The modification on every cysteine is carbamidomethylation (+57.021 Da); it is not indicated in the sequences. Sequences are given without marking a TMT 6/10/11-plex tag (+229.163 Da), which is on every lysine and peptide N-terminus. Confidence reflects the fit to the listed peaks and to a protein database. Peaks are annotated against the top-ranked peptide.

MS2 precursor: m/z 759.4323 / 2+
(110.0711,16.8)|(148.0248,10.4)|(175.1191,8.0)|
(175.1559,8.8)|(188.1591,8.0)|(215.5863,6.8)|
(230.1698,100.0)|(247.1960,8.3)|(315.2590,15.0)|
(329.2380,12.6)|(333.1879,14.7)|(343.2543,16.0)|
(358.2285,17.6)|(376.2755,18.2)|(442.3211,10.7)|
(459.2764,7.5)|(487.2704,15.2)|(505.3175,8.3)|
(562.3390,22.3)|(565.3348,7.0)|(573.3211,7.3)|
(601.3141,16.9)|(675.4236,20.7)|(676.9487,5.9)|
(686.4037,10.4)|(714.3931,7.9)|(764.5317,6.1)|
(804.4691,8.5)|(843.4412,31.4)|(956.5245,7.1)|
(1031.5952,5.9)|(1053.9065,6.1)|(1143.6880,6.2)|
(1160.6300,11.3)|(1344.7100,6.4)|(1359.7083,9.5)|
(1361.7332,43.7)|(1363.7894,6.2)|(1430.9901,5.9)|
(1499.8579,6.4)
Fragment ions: 230.1698 is cleaved tag; 843.4412 is b5; 562.3390 is y3; 675.4236 is y4; 376.2755 is y1; 358.2285 is b1; 601.3141 is b3; 487.2704 is b2; 1160.6300 is y8; 686.4037 is a4; 804.4691 is y5; 505.3175 is y2; 714.3931 is b4; 459.2764 is y6^2; 573.3211 is a3; 956.5245 is b6; 1031.5952 is y7
Candidates:
#1 QENIELGEK, probability 99%
Elemental formula: C60[13C]8H114N14[15N]2O22 | Calculated monoisotopic mass: 1516.8503 Da | Error: -0.1 ppm | Intensity explained: 56% | Bond coverage: 8 of 8 | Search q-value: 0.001 | Organism: Mus musculus | Residues whose order the peaks leave open: none

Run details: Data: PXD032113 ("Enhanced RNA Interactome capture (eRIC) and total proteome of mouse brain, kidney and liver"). organism=Mus musculus. Organ cryosections UV-crosslinked (254 nm) or not, lysed, poly(A) RNPs captured on LNA2.T beads and RNase-eluted; SP3 digestion, TMT10plex labelling, high-pH fractionation; nano-LC C18 on Orbitrap Fusion Lumos, positive DDA. Conditions of this sample: strain: C57BL/6J; genotype: wild type. Enzyme: trypsin. Which instrument? Orbitrap Fusion Lumos.